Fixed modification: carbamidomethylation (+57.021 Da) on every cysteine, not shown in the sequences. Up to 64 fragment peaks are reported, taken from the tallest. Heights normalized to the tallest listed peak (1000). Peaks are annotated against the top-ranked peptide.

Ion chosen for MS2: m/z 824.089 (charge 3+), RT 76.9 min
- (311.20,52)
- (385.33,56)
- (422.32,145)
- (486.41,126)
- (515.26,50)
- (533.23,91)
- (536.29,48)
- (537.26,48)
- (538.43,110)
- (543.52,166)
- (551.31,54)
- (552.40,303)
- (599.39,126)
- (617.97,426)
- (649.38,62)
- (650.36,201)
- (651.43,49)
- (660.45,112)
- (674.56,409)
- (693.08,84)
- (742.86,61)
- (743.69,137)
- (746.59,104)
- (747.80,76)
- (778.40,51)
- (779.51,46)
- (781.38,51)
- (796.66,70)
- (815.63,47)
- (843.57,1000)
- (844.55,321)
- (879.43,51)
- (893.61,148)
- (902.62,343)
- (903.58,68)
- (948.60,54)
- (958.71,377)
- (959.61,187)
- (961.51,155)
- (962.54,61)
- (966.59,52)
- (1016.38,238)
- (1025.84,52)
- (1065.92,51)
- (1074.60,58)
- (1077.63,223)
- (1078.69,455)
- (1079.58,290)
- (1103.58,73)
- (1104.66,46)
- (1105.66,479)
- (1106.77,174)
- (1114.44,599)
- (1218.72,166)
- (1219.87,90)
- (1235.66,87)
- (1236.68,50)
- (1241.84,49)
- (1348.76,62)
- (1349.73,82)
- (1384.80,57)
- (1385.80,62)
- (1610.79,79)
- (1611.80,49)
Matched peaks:
y3: 385.33
y4: 486.41
y5: 599.39
y6: 746.59
y7: 843.57
y8: 958.71
y9: 1105.66
y10: 1218.72
y11: 1349.73
y15 2+: 902.62
y17 2+: 1016.38
y19 2+: 1114.44
y15-H2O 2+: 893.61
b5-H2O: 536.29
b6-H2O: 649.38
b6-NH3: 650.36
b8-H2O: 879.43
b9-H2O: 966.59
b10-H2O: 1103.58
b10-H2O 2+: 552.40
b11-H2O 2+: 617.97
b12-NH3: 1348.76
b12-H2O 2+: 674.56
b14-NH3: 1610.79
y7 2+ or b4-H2O: 422.32
b6-NH3 M+1: 651.43
y7 M+1: 844.55
y8 M+1: 959.61
b10-H2O M+1: 1104.66
y9 M+1: 1106.77
y10 M+1: 1219.87
b14-NH3 M+1: 1611.80
Rank 1: QS(fo)PVNIETSHMIFDPFLTPLR
Estimated confidence: 60%
Next best: (fo)-QSPVNIETSHMIFDPFLTPLR [25%]
Same sequence; the site is what is uncertain.

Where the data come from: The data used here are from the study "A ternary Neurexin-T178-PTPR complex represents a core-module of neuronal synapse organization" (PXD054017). The study's record names Mus musculus and Rattus norvegicus. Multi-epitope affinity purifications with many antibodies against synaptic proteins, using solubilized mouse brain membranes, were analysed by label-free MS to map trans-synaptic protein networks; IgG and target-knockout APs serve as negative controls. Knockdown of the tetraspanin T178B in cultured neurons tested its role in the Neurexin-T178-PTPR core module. Recorded for this sample: material: brain membrane fraction; treatment: affinity purification with anti-NRX1-3; method: Orbitrap Elite, CID top10. The digesting enzyme was trypsin. Note that fragmentation was by CID. Fragment tolerance: 0.5 m/z.